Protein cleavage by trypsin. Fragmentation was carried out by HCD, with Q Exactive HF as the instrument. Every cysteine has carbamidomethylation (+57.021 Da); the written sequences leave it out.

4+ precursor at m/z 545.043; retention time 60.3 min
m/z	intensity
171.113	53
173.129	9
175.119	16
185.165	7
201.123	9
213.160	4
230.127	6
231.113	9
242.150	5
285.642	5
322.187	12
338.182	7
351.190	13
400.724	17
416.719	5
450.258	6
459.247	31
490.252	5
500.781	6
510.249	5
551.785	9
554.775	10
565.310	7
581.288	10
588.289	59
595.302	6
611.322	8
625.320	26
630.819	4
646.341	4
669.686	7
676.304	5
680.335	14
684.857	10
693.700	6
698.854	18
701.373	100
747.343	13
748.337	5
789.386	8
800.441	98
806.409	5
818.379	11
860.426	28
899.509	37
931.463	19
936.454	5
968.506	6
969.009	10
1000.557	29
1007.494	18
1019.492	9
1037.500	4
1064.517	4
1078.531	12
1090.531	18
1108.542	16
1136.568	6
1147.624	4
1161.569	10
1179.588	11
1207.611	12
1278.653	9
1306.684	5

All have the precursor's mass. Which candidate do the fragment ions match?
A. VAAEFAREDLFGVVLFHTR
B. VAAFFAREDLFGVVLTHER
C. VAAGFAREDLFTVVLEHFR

C, sequence VAAGFAREDLFTVVLEHFR.

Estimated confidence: 99%
Fragment matches: b2 171.113, TV-CO internal 173.129, y1 175.119, VL-CO internal 185.165, TV internal 201.123, VL internal 213.160, y3++ 230.127, b3 242.150, y4-H2O++ 285.642, y2 322.187, y5++ 351.190, y6++ 400.724, y7++ 450.258, y3 459.247, y8++ 500.781, y9-H2O++ 565.310, y4 588.289, b12-H2O++ 630.819, y17+++ 669.686, y5 701.373, y6 800.441, y7 899.509, y16++ 968.506, y16++ 13C 969.009, y8 1000.557, y9 1147.624, b12 1278.653